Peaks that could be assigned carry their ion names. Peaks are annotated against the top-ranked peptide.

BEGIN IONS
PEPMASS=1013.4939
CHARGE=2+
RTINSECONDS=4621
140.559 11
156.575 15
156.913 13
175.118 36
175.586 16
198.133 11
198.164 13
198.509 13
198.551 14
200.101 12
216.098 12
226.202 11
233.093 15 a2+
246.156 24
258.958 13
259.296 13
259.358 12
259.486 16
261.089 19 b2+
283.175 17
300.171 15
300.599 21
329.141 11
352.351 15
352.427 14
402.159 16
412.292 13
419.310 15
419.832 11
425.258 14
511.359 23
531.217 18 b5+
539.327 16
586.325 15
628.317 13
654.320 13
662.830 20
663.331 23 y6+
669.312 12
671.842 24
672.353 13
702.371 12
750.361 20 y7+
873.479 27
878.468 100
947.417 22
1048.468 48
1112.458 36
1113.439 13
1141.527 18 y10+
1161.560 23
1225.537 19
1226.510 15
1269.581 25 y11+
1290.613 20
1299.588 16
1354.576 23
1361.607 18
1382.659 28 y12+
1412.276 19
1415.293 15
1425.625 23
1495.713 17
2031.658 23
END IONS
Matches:
1) MEAQALLQDYISTQSAKE	probable, 90%
PTMs: none
Theoretical neutral mass: 2024.9725 Da
Mass error: +0.4 ppm
Intensity explained: 14%
Source protein: Alanyl-tRNA editing protein Aarsd1 (AARSD1, Q9BTE6)
Precursor neutral mass: 2024.973 Da
Stretches of unproven order: M1-E2, A3-A5, D9-I11, T13-E18

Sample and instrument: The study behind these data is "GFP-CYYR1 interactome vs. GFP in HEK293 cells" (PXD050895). Organism of origin: Homo sapiens. Protein digestion was performed with trypsin. Note that the data were acquired on Q Exactive HF-X with HCD fragmentation.